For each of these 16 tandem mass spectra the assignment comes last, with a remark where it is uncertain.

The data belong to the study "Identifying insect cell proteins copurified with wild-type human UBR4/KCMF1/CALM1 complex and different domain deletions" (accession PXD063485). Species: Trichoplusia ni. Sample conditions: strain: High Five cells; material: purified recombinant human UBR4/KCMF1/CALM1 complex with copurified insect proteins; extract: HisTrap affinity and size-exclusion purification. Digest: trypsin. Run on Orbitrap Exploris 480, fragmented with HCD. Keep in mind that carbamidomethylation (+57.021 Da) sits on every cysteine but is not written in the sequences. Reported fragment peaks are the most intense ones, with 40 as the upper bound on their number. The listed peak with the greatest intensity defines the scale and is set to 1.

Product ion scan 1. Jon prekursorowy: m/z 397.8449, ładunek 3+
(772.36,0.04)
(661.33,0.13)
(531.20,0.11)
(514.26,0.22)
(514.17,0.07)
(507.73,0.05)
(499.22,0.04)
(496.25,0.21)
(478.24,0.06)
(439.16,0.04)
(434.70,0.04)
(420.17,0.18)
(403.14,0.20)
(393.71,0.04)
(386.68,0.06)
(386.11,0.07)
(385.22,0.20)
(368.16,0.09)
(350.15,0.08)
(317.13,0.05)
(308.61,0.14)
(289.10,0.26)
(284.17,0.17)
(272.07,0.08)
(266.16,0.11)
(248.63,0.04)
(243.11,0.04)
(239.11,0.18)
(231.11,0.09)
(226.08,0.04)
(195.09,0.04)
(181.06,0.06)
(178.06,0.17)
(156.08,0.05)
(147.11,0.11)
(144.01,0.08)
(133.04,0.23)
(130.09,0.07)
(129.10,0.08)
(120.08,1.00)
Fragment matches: 147.11 y1 +K, 284.17 y2 +H, 385.22 y3 +T, 514.26 y4 +E, 661.33 y5 +F, 289.10 b2 +CQ, 403.14 b3 +N, 531.20 b4 +Q, 129.10 y1-H2O, 130.09 y1-NH3, 266.16 y2-H2O, 496.25 y4-H2O, 248.63 y4-H2O++, 772.36 y6-NH3, 386.68 y6-NH3++, 507.73 y8-NH3++, 272.07 b2-NH3, 386.11 b3-NH3, 514.17 b4-NH3, 133.04 a1, 239.11 internal-TH, 243.11 internal-QN, 350.15 internal-ETH-H2O, 368.16 internal-ETH, 120.08 immonium F
Matches:
1. CQNQFETHK | 0.99
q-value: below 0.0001; Protein's organism: Trichoplusia ni

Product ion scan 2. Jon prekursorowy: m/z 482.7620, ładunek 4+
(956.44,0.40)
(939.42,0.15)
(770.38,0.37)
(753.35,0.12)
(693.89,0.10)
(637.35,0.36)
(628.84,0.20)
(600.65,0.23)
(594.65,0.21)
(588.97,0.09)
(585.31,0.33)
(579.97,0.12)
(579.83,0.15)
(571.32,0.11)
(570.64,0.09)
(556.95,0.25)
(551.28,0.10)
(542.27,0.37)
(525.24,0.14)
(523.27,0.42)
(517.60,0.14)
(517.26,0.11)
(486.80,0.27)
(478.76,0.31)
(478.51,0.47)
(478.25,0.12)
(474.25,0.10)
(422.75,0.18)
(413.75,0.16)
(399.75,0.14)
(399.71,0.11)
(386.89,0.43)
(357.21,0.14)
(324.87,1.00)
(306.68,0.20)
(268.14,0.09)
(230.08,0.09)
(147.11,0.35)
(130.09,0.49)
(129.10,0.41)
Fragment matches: 147.11 y1 +K, 486.80 y8++, 324.87 y8+++, 579.83 y10++ +AD, 386.89 y10+++, 637.35 y11++ +D, 693.89 y12++ +I, 542.27 b4, 770.38 b6 +ID, 956.44 b8 +AD, 523.27 b13+++, 556.95 b14+++ +T, 594.65 b15+++ +L, 129.10 y1-H2O, 130.09 y1-NH3, 571.32 y10-NH3++, 628.84 y11-NH3++, 268.14 b2-NH3, 525.24 b4-NH3, 753.35 b6-NH3, 939.42 b8-NH3, 478.51 p-NH3++++, 478.76 p-NH3++++ iso1
Matches:
1. QRQEIDADLRRADTLK | 0.99
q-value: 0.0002; Protein's organism: Trichoplusia ni

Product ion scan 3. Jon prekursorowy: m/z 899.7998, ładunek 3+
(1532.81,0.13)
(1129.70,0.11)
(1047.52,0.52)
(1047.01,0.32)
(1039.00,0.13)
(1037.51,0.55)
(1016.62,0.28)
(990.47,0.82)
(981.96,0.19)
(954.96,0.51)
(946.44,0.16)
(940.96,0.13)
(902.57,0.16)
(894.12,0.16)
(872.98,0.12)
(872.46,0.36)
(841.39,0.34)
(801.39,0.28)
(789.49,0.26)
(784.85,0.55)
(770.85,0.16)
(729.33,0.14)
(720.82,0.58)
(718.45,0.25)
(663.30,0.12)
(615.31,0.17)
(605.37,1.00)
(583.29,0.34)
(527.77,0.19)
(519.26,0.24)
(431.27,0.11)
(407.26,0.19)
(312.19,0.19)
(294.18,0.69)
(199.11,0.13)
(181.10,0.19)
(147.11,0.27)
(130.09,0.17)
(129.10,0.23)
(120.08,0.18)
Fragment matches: 147.11 y1 +K, 294.18 y2 +F, 407.26 y3 +L, 605.37 y5 +PT, 718.45 y6 +L, 789.49 y7 +A, 902.57 y8 +L, 1016.62 y9 +N, 1129.70 y10 +L, 1532.81 y13 +CDQ, 615.31 b5, 801.39 b6 +W, 1037.51 b8 +VH, 519.26 b8++, 583.29 b9++ +Q, 663.30 b10++ +C, 720.82 b11++ +D, 784.85 b12++ +Q, 841.39 b13++ +L, 954.96 b15++ +NL, 990.47 b16++ +A, 1047.01 b17++ +L, 129.10 y1-H2O, 130.09 y1-NH3, 946.44 b15-NH3++, 981.96 b16-NH3++, 894.12 p-NH3+++, 181.10 internal-PT-H2O, 199.11 internal-PT, 312.19 internal-LPT, 120.08 immonium F, 1047.52 b17++ iso1
Matches:
1. SIREEWVHQCDQLNLALPTLFK | 0.99
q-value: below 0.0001; Protein's organism: Trichoplusia ni

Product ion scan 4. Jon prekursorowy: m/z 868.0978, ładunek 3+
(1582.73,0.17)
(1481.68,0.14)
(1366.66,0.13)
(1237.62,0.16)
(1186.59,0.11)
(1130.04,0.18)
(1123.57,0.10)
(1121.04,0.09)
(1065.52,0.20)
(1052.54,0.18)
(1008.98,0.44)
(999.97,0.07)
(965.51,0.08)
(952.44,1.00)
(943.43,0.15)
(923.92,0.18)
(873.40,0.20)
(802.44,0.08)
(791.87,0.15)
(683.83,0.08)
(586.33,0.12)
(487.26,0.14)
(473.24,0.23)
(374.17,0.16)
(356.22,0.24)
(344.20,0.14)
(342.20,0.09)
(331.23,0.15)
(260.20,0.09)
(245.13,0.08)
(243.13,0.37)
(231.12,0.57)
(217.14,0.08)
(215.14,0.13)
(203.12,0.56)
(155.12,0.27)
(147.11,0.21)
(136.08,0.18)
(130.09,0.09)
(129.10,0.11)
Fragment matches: 147.11 y1 +K, 260.20 y2 +I, 331.23 y3 +A, 802.44 y7, 965.51 y8 +Y, 1052.54 y9 +S, 1123.57 y10 +A, 1237.62 y11 +N, 1366.66 y12 +E, 683.83 y12++, 1481.68 y13 +D, 1582.73 y14 +T, 791.87 y14++, 873.40 y15++ +Y, 923.92 y16++ +T, 952.44 y17++ +G, 1008.98 y18++ +L, 1065.52 y19++ +L, 1130.04 y20++ +E, 1186.59 y21++ +I, 231.12 b2 +VM, 344.20 b3 +I, 473.24 b4 +E, 586.33 b5 +L, 129.10 y1-H2O, 130.09 y1-NH3, 943.43 y17-H2O++, 999.97 y18-H2O++, 1121.04 y20-H2O++, 203.12 a2, 215.14 internal-IE-CO, 217.14 internal-MI-CO, 243.13 internal-IE, 245.13 internal-MI, 356.22 internal-IEL, 374.17 internal-MIE, 487.26 internal-MIEL, 136.08 immonium Y
Matches:
1. VMIELLGTYTDENASYAREDAIK | 0.99
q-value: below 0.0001; Protein's organism: Trichoplusia ni

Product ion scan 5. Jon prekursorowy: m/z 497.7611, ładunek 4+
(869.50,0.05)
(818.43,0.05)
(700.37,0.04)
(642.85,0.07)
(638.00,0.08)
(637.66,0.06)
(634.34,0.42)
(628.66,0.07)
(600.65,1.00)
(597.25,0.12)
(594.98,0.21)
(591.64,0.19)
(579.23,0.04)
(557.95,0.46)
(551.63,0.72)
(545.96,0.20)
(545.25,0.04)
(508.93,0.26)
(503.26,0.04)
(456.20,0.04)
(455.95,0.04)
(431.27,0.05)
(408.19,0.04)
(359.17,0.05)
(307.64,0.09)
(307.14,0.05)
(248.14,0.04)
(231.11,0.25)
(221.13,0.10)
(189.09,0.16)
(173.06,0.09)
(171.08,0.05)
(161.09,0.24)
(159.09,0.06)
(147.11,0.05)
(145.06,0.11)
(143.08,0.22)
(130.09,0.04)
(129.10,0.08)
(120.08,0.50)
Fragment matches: 147.11 y1 +K, 431.27 y3 +QR, 869.50 y7, 642.85 y10++ +MQR, 700.37 y11++ +D, 551.63 y13+++ +PR, 600.65 y14+++ +F, 634.34 y15+++ +T, 189.09 b2 +ST, 129.10 y1-H2O, 130.09 y1-NH3, 818.43 y13-NH3++, 171.08 b2-H2O, 161.09 a2, 120.08 immonium F
Matches:
1. STFPRDMQRPQNVQRK | 0.99
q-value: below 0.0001; Protein's organism: Trichoplusia ni

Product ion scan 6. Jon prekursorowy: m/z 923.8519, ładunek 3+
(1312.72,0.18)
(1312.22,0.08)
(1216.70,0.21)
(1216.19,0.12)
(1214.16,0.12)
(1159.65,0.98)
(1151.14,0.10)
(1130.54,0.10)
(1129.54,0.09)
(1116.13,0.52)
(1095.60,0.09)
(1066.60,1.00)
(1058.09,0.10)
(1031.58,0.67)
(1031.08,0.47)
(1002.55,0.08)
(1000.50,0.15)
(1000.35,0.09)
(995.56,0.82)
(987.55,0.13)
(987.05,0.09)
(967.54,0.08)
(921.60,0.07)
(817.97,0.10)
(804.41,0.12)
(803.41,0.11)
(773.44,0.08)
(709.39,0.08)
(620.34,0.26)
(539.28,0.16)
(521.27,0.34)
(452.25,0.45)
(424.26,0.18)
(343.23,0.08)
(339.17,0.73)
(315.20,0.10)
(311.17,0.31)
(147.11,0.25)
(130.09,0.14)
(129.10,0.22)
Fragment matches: 147.11 y1 +K, 343.23 y3 +PV, 995.56 y19++, 1031.08 y20++ +A, 1066.60 y21++ +A, 1116.13 y22++ +V, 1159.65 y23++ +S, 1216.19 y24++ +L, 339.17 b3 +[Gln->pyro-Glu]-QNL, 452.25 b4 +L, 539.28 b5 +S, 709.39 b7 +VA, 1214.16 b24++, 1312.22 b26++ +PV, 129.10 y1-H2O, 130.09 y1-NH3, 987.05 y19-NH3++, 1058.09 y21-NH3++, 1151.14 y23-NH3++, 521.27 b5-H2O, 620.34 b6-H2O, 311.17 a3, 424.26 a4, 987.55 y19-NH3++ iso1, 1031.58 y20++ iso1, 1216.70 y24++ iso1, 1312.72 b26++ iso1
Matches:
1. [Gln->pyro-Glu]-QNLLSVAAPVSQRASVSPARQVPSPVK | 0.90
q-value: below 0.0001; Protein's organism: Trichoplusia ni

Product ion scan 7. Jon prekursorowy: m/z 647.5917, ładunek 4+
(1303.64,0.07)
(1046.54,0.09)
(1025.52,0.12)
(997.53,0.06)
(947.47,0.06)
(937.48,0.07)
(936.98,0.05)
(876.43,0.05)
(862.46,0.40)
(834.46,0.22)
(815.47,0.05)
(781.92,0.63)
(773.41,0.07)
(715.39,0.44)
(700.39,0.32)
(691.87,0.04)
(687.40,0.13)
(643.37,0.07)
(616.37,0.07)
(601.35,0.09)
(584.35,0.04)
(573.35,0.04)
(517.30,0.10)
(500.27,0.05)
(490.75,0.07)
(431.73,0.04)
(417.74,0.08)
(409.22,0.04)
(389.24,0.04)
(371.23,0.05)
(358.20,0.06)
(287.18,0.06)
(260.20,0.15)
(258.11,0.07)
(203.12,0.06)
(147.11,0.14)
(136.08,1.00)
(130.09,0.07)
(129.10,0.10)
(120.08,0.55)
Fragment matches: 147.11 y1 +K, 260.20 y2 +L, 389.24 y3 +E, 517.30 y4 +Q, 616.37 y5 +V, 687.40 y6 +A, 815.47 y7 +Q, 643.37 y11++, 700.39 y12++ +N, 781.92 y13++ +Y, 936.98 y15++ +FY, 601.35 b5, 715.39 b6 +N, 358.20 b6++, 862.46 b7 +F, 431.73 b7++, 1025.52 b8 +Y, 129.10 y1-H2O, 130.09 y1-NH3, 371.23 y3-H2O, 500.27 y4-NH3, 691.87 y12-NH3++, 773.41 y13-NH3++, 203.12 a2, 573.35 a5, 834.46 a7, 997.53 a8, 258.11 internal-QE, 120.08 immonium F, 136.08 immonium Y, 937.48 y15++ iso1
Matches:
1. MVRTINFYYNNRTVQAVQELK | 0.99
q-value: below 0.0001; Protein's organism: Trichoplusia ni

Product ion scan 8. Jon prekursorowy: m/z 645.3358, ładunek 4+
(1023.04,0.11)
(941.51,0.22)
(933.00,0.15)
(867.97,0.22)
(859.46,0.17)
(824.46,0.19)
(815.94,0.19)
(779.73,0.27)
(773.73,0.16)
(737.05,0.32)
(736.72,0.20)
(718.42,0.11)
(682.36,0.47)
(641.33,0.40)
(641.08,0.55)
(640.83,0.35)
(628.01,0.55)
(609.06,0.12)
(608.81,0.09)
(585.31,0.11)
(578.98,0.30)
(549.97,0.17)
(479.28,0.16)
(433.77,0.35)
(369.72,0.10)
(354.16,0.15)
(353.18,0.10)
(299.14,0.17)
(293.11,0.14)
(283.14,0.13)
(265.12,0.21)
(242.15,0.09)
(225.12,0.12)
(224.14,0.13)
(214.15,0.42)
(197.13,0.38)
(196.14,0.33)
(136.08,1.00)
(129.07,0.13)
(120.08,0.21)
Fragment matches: 433.77 y6++, 718.42 y11++, 479.28 y11+++, 824.46 y13++ +PD, 549.97 y13+++, 867.97 y14++ +S, 578.98 y14+++, 941.51 y15++ +F, 628.01 y15+++, 1023.04 y16++ +Y, 682.36 y16+++, 736.72 y17+++ +Y, 779.73 y18+++ +E, 242.15 b2 +QI, 815.94 y13-NH3++, 859.46 y14-NH3++, 933.00 y15-NH3++, 224.14 b2-H2O, 225.12 b2-NH3, 353.18 b3-H2O, 354.16 b3-NH3, 214.15 a2, 640.83 p-H2O++++, 641.08 p-NH3++++, 265.12 internal-EY-CO, 293.11 internal-EY, 120.08 immonium F, 136.08 immonium Y, 641.33 p-NH3++++ iso1, 737.05 y17+++ iso1
Matches:
1. QIEYYFSPDNLARDFFLRRK | 0.90
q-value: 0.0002; Protein's organism: Trichoplusia ni

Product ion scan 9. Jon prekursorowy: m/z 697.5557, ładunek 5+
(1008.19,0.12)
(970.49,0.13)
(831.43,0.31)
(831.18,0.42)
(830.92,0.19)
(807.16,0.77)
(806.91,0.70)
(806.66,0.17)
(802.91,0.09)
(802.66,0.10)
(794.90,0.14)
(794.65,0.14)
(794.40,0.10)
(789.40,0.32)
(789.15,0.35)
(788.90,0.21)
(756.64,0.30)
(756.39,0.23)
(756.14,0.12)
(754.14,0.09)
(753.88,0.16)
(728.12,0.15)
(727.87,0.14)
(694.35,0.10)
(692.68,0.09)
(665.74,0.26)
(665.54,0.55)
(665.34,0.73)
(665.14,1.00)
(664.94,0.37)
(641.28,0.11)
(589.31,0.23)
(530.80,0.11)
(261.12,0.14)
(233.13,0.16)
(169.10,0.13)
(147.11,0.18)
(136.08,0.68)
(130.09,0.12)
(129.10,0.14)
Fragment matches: 147.11 y1 +K, 530.80 y9++, 664.94 y29^5, 261.12 b2 +YP, 129.10 y1-H2O, 130.09 y1-NH3, 233.13 a2, 136.08 immonium Y, 665.14 y29^5 iso1, 665.34 y29^5 iso2, 665.54 y29^5 iso3
Matches:
1. YPAMLQELARHVHEAHPDRGDTHRASVVYK | 0.60

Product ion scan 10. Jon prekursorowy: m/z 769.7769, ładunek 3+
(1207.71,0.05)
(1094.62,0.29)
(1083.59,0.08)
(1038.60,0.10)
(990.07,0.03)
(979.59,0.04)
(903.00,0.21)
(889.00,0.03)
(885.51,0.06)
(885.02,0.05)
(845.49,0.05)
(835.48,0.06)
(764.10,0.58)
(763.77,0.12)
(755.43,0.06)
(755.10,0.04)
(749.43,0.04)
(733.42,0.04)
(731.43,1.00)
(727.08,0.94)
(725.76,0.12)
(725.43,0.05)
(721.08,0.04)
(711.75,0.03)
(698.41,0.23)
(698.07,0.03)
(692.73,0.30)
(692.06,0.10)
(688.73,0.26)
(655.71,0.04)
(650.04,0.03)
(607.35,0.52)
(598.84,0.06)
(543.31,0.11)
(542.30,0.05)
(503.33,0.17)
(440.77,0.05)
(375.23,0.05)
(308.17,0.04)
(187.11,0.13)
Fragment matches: 503.33 y4, 733.42 y6 +TE, 607.35 y10++, 835.48 y14++, 885.02 y15++ +V, 698.41 y18+++ +PAR, 731.43 y19+++ +V, 1094.62 b10, 1207.71 b11 +L, 903.00 b16++, 1083.59 y9-NH3, 542.30 y9-NH3++, 598.84 y10-NH3++, 990.07 y17-NH3++, 1038.60 y18-NH3++, 187.11 a2, 763.77 p-H2O+++, 764.10 p-NH3+++, 885.51 y15++ iso1
Matches:
1. DVPARVTLLELPNRTEIRSK | 0.90
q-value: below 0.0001; Protein's organism: Trichoplusia ni

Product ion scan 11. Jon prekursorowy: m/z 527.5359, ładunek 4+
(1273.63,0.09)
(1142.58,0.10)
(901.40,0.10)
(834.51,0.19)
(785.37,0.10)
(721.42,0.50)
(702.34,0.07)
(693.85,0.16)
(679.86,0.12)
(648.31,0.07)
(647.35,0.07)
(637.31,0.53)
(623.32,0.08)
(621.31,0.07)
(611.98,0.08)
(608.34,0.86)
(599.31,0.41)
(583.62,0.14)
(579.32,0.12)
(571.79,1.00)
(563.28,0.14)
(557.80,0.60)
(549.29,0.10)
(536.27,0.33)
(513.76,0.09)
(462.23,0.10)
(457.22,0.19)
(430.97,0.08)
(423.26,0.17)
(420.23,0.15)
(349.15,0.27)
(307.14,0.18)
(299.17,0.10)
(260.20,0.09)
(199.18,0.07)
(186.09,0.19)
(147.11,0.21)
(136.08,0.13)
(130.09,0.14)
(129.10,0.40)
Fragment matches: 147.11 y1 +K, 260.20 y2 +I, 423.26 y3 +Y, 608.34 y5 +GQ, 721.42 y6 +I, 834.51 y7 +L, 536.27 b9++, 1142.58 b10 +A, 571.79 b10++, 1273.63 b11 +M, 637.31 b11++, 693.85 b12++ +L, 129.10 y1-H2O, 130.09 y1-NH3, 563.28 b10-NH3++, 186.09 internal-NA, 299.17 internal-IGQ, 349.15 internal-GQY, 457.22 internal-RDNA, 462.23 internal-IGQY, 136.08 immonium Y
Matches:
1. KLDSLERDNAMLIGQYIK | 0.90
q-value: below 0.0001; Protein's organism: Trichoplusia ni

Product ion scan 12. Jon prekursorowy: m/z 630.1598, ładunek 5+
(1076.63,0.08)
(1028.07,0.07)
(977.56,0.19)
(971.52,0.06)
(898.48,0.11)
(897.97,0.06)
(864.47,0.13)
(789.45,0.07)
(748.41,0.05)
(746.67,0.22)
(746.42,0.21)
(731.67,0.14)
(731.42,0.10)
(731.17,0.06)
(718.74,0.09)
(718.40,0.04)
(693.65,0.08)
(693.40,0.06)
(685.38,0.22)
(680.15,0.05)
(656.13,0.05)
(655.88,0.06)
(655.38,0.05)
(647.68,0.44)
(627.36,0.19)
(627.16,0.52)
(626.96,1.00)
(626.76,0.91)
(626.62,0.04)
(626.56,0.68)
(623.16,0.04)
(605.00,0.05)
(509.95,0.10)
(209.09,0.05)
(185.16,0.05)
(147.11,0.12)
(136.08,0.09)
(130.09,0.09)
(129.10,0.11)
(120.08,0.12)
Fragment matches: 147.11 y1 +K, 509.95 y13+++, 605.00 y16+++ +VAD, 647.68 y18+++ +GA, 718.40 y20+++ +VL, 685.38 b6, 129.10 y1-H2O, 130.09 y1-NH3, 898.48 y16-NH3++, 209.09 b2-NH3, 864.47 b8-NH3, 977.56 b9-NH3, 1076.63 b10-NH3, 626.56 p-H2O^5, 626.76 p-NH3^5, 120.08 immonium F, 626.96 p-NH3^5 iso1, 627.16 p-NH3^5 iso2, 627.36 p-NH3^5 iso3, 718.74 y20+++ iso1
Matches:
1. QPGFVRPVIVLGAVADIARERLLTESPDK | 0.60

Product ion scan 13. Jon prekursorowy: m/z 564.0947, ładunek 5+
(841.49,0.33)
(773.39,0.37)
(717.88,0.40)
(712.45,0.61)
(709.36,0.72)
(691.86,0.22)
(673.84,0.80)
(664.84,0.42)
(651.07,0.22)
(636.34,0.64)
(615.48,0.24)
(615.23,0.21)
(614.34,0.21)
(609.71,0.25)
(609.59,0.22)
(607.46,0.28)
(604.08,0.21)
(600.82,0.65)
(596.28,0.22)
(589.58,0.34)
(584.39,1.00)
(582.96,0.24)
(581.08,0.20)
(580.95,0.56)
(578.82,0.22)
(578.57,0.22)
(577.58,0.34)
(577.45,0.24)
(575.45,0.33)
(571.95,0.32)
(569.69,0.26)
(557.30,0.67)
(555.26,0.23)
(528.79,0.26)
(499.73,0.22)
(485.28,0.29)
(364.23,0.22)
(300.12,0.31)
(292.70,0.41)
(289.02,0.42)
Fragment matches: 584.39 y5, 292.70 y5++, 712.45 y7 +GA, 841.49 y8 +E, 485.28 y10++ +GA, 528.79 y11++ +S, 557.30 y12++ +G, 600.82 y13++ +S, 636.34 y14++ +A, 364.23 b3 +ILH, 673.84 b13++, 709.36 b14++ +A, 773.39 b15++ +Q, 691.86 y15-NH3++, 664.84 b13-H2O++
Matches:
1. ILHQTATTHAQSGAQASGSGAEGAPALRK | 0.90
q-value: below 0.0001; Protein's organism: Trichoplusia ni

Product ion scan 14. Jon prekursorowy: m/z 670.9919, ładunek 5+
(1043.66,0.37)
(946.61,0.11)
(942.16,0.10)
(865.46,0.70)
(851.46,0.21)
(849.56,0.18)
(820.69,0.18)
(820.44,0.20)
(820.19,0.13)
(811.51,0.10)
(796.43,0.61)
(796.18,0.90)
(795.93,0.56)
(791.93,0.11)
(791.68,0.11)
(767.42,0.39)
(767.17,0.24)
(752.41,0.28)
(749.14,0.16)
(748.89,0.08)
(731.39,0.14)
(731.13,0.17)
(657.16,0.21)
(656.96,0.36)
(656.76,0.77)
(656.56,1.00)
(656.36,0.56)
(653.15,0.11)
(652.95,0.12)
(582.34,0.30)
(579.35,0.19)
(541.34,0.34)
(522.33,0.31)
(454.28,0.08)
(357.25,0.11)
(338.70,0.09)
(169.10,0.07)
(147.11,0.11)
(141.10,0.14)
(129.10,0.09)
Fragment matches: 147.11 y1 +K, 849.56 y8, 946.61 y9 +P, 1043.66 y10 +P, 522.33 y10++, 811.51 y16++, 541.34 y16+++, 454.28 b4, 582.34 b5 +Q, 752.41 b13++, 865.46 b15++ +PE, 129.10 y1-H2O, 791.93 b14-H2O++, 579.35 internal-PPVVSV
Matches:
1. RSPLQPQQQGRVQPEPPVVSVPPPPKPAIVK | 0.90
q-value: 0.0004; Protein's organism: Trichoplusia ni

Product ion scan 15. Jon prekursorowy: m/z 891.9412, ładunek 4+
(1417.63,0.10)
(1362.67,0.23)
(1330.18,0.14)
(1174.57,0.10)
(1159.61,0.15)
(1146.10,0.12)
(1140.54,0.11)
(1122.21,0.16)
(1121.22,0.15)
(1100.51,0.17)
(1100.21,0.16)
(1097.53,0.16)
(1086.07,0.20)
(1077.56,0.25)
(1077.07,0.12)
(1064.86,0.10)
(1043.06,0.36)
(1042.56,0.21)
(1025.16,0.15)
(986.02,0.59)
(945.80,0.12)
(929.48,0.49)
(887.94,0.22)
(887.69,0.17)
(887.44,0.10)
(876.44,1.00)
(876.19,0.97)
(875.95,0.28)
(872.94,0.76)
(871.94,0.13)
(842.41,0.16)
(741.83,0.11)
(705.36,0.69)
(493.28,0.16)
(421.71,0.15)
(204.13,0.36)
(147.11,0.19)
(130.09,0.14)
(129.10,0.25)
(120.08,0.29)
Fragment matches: 147.11 y1 +K, 204.13 y2 +G, 493.28 y5 +FAA, 705.36 y7 +PD, 842.41 y8 +H, 421.71 y8++, 872.94 b15++, 929.48 b16++ +L, 986.02 b17++ +L, 1042.56 b18++ +L, 1086.07 b19++ +S, 1159.61 b20++ +F, 1097.53 b28+++, 1121.22 b29+++ +A, 129.10 y1-H2O, 130.09 y1-NH3, 1417.63 y13-CH4SO, 1077.07 b19-H2O++, 1077.56 b19-NH3++, 875.95 p-CH4SO++++, 887.44 p-H2O++++, 887.69 p-NH3++++, 120.08 immonium F, 876.19 p-CH4SO++++ iso1, 876.44 p-CH4SO++++ iso2, 887.94 p-NH3++++ iso1, 1043.06 b18++ iso1
Matches:
1. [Acetyl]-SAVITRCRVSSEQLDLLLSFM[Oxidation]EEHPDFAAGK | 0.90
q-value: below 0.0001; Protein's organism: Trichoplusia ni

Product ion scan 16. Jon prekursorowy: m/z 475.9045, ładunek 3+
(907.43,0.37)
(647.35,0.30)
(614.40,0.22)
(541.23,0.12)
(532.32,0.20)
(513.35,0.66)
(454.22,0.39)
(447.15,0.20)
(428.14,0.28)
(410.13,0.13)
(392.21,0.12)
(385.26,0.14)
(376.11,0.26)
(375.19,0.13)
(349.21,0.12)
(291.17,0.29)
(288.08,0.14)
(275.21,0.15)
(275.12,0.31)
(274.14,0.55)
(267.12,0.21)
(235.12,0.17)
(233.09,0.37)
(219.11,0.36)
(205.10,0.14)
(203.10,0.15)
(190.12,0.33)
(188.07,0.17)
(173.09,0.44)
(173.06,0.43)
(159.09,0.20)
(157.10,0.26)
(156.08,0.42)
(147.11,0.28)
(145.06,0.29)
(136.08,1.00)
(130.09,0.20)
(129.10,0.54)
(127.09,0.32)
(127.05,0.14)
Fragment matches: 147.11 y1 +K, 513.35 y4 +PLR, 614.40 y5 +T, 129.10 y1-H2O, 130.09 y1-NH3, 267.12 a2, 136.08 immonium Y
Matches:
1. YMM[Oxidation]NQQTPLRK | 0.60
2. YM[Oxidation]MNQQTPLRK | 0.30
The fragments leave the site open.
Protein's organism: Trichoplusia ni